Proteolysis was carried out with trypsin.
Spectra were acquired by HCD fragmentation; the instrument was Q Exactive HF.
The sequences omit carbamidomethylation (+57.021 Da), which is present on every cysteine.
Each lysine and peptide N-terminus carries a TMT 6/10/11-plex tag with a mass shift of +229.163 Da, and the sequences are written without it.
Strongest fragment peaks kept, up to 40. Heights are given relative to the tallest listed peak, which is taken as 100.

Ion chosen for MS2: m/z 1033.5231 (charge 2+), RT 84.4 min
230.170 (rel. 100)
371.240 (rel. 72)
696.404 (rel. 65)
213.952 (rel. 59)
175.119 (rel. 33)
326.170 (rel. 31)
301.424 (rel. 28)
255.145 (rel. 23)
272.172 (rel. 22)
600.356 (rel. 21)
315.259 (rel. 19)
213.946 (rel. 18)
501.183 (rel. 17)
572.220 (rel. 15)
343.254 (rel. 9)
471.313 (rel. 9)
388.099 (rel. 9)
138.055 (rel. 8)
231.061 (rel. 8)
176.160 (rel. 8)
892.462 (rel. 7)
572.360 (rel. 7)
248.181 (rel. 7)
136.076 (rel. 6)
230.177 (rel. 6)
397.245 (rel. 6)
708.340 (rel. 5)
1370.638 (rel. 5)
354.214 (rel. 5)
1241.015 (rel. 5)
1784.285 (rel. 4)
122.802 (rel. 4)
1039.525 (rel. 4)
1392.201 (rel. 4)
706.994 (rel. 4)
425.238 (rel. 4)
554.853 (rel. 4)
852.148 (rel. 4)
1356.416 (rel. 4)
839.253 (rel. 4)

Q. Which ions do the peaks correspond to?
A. 175.119 is y1; 272.172 is y2; 371.240 is y3; 696.404 is y6; 343.254 is b1; 471.313 is b2; 600.356 is b3; 892.462 is b5; 1039.525 is b6; 1370.638 is b9; 255.145 is y2-NH3; 354.214 is y3-NH3; 315.259 is a1; 572.360 is a3; 231.061 is internal-DD; 326.170 is internal-DPI; 425.238 is internal-PIDV; 136.076 is Y immonium; 230.170 is whole tag

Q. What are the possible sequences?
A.
1. IQEYEFTDDPIDVPR | 99%

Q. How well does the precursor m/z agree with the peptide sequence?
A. We calculate m/z 1033.5176, so the error is +5.3 ppm.

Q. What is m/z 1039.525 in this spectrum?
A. Peak m/z 1039.525 -> b6: the first 6 residues (IQEYEF), charge 1+.